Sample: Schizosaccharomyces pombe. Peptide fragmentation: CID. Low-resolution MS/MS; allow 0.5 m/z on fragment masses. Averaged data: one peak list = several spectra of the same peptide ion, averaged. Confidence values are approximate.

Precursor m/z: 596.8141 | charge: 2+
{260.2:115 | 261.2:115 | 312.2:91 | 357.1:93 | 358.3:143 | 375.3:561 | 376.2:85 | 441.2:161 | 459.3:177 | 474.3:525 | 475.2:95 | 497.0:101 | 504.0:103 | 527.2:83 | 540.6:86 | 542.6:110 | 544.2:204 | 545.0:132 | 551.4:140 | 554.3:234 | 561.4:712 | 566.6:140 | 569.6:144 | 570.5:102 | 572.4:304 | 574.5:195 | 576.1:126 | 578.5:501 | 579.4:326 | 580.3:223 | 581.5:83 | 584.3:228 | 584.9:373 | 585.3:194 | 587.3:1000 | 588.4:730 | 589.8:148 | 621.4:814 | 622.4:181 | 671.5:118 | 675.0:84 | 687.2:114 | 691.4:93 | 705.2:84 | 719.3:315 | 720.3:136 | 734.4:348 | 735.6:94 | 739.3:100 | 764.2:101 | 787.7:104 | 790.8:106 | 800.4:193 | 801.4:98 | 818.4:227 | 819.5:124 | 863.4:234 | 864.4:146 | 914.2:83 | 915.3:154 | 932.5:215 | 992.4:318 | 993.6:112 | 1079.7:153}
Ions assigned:
- y2 +NK, 261.2
- y3 +N, 375.3
- y4 +V, 474.3
- y5 +F, 621.4
- y6 +L, 734.4
- y7 +E, 863.4
- y8 +E, 992.4
- y8^2+, 497.0
- y9 +S, 1079.7
- b4, 459.3
- b5 +L, 572.4
- b6 +F, 719.3
- b7 +V, 818.4
- b8 +N, 932.5
- b3-H2O, 312.2
- b4-H2O, 441.2
- b5-H2O, 554.3
- b7-H2O, 800.4
- y3 isotope, 376.2
- y4 isotope, 475.2
- y5 isotope, 622.4
- b6 isotope, 720.3
- y6 isotope, 735.6
- b7-H2O isotope, 801.4
- b7 isotope, 819.5
- y7 isotope, 864.4
- y8 isotope, 993.6
Suggested sequence: ISEELFVNNK
Chance of being right: 99%
Theoretical neutral mass: 1191.6136 Da
Explained intensity: 45%
Bonds covered: 8 of 9
Protein: RQC trigger complex helicase rqt2 (rqt2, O60072)
Location: 1437-1446
Protein's organism: Schizosaccharomyces pombe